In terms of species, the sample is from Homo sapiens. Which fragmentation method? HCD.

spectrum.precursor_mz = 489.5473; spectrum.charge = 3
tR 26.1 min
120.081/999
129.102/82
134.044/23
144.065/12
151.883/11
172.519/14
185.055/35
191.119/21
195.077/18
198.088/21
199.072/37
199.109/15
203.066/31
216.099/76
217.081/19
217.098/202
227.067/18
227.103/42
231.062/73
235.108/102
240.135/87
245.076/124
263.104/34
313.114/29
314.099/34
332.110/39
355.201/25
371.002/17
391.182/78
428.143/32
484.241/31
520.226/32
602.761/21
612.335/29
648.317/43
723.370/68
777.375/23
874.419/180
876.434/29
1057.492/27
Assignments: 134.044 [y1], 391.182 [y3], 520.226 [y4], 648.317 [y5], 777.375 [y6], 874.419 [y7], 602.761 [y10++], 263.104 [b2], 245.076 [y2-H2O], 235.108 [a2], 198.088 [int. TN-H2O], 199.072 [int. DT-H2O], 199.109 [int. PE-CO], 203.066 [int. DD-CO], 216.099 [int. TN], 217.081 [int. DT], 227.103 [int. PE], 231.062 [int. DD], 314.099 [int. DDT-H2O], 332.110 [int. DDT], 355.201 [int. PEK], 484.241 [int. PEKE], 612.335 [int. PEKEK], 120.081 [immonium F]
Candidate: FDDTNPEKEKED
Confidence: high
PTMs: none | Protein match: Bifunctional glutamate/proline--tRNA ligase (EPRS1, P07814) | Residues: 236-247 | Order not shown by the fragments: F1-D2, D3-N5, K10-E11